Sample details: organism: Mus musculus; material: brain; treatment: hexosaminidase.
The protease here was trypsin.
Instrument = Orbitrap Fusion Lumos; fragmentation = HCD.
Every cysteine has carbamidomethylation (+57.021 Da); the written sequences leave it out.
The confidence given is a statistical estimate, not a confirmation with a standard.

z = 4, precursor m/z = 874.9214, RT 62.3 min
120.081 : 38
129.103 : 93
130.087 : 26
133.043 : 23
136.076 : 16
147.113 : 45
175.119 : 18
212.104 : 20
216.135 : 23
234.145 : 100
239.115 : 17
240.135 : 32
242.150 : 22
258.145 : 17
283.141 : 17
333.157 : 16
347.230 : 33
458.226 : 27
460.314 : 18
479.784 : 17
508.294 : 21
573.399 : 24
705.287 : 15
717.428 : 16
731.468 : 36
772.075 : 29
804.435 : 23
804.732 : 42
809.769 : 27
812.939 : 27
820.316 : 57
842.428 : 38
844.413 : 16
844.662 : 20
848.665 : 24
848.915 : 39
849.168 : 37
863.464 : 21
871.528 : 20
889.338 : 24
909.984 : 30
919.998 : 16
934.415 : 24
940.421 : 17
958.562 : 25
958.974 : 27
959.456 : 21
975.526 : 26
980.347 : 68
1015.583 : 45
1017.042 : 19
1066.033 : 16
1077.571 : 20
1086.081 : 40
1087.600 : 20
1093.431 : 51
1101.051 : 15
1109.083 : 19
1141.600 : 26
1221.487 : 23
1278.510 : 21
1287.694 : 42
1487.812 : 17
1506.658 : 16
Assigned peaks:
Imm-F 120.081
y1-H2O 129.103
y1-NH3 130.087
Imm-C(cam) 133.043
y1 147.113
y2-H2O 216.135
y2 234.145
b2-H2O 240.135
b2 258.145
QGF internal 333.157
y3 347.230
y4 460.314
y5 573.399
y7 731.468
Likeliest peptide: KEAKSCDCLQGFQLTHSLGGGTDSGMGTLLISK, low
Observed mass: 3495.656 Da